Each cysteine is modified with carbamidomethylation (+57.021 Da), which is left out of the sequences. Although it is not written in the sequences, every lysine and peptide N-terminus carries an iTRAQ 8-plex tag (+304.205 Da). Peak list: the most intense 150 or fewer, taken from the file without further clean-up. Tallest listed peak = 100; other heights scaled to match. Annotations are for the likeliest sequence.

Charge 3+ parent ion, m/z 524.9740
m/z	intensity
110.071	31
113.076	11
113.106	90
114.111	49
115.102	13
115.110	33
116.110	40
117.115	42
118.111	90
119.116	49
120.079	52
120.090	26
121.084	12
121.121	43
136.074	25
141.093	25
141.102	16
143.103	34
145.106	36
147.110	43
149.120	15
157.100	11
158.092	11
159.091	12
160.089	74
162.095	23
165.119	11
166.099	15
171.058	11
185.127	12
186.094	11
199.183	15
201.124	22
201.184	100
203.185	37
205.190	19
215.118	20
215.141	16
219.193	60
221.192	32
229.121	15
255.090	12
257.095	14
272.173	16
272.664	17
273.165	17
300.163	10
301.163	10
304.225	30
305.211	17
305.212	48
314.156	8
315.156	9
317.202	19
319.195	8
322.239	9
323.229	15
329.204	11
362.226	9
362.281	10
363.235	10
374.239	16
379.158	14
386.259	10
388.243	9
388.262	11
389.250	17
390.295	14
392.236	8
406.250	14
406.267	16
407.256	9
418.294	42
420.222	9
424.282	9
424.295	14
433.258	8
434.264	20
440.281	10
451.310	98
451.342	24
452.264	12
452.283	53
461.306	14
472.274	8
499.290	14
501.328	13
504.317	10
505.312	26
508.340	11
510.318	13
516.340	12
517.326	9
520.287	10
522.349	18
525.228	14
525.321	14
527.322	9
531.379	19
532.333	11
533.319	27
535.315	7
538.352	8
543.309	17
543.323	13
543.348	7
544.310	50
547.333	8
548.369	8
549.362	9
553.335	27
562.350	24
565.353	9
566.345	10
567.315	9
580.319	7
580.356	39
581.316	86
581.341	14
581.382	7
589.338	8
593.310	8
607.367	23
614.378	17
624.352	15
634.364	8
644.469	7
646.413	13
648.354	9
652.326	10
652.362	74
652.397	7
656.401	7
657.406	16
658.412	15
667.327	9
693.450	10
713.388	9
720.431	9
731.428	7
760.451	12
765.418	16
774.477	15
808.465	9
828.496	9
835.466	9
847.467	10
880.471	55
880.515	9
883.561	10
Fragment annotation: 451.310 [y1 +K], 580.356 [y2 +E], 693.450 [y3 +I], 808.465 [y4 +D], 452.283 [b1 +F], 581.316 [b2 +E], 652.362 [b3 +A], 880.471 [b5 +LD], 562.350 [y2-H2O], 424.282 [a1], 553.335 [a2], 305.212 [cleaved tag], 113.106 [reporter], 114.111 [reporter], 115.102 [reporter], 115.110 [reporter], 116.110 [reporter], 117.115 [reporter], 118.111 [reporter], 119.116 [reporter], 121.121 [reporter]
Best match: FEALDIEK, probability 0.98
PTMs: only the fixed ones
Bonds covered: 7 of 7

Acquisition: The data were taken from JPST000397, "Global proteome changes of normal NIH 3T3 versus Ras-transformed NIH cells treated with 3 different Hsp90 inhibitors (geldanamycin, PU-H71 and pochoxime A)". This one is from Mus musculus. Conditions of this sample: material: cultured fibroblast cells; time: 24 h treatment; medium: DMEM with 10% fetal bovine serum; mixed in run: normal NIH-3T3 and Ras-transformed NIH-3T3 cells treated with vehicle (DMSO), geldanamycin, PU-H71 or pochoxime A. Digestion of the proteins employed trypsin. Instrument for these spectra: TripleTOF 5600.